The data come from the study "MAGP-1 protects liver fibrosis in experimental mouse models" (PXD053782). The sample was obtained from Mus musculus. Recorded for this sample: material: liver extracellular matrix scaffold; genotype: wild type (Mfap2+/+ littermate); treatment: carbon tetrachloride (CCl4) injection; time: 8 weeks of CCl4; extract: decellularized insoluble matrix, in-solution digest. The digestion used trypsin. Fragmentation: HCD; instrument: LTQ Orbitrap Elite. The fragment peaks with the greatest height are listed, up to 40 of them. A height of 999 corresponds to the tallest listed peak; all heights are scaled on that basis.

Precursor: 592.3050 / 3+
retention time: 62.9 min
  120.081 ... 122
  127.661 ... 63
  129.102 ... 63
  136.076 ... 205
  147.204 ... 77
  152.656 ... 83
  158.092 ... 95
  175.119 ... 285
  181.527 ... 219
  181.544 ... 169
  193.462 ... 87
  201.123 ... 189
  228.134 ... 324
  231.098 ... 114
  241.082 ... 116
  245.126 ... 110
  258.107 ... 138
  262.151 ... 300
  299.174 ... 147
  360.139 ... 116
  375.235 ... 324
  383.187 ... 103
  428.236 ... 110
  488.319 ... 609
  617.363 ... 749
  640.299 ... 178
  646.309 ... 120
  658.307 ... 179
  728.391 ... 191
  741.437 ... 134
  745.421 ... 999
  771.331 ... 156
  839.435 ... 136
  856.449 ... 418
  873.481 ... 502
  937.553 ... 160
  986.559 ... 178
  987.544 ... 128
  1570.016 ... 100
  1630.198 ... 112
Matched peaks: {"158.092": "y1-17", "175.119": "y1", "201.123": "int LS", "228.134": "b2", "231.098": "int TE", "245.126": "y2-17", "258.107": "int QE", "262.151": "y2", "299.174": "b3", "360.139": "int TEE", "375.235": "y3", "428.236": "y7-18(2+)", "488.319": "y4", "617.363": "y5", "640.299": "b6-18", "658.307": "b6", "728.391": "y6-17", "745.421": "y6", "771.331": "b7-18", "856.449": "y7-17", "873.481": "y7", "986.559": "y8"}
Candidate: LNATEEMLQQELLSR
Match confidence: confident, 99%
Modifications: none | Chemical formula: C74H127N21O27S | Monoisotopic mass: 1773.8931 Da | Error: +0.0 ppm | Matched intensity: 74% | Cleavages seen: 11 of 14 | Residues whose order the peaks leave open: L1-N2, T4-E6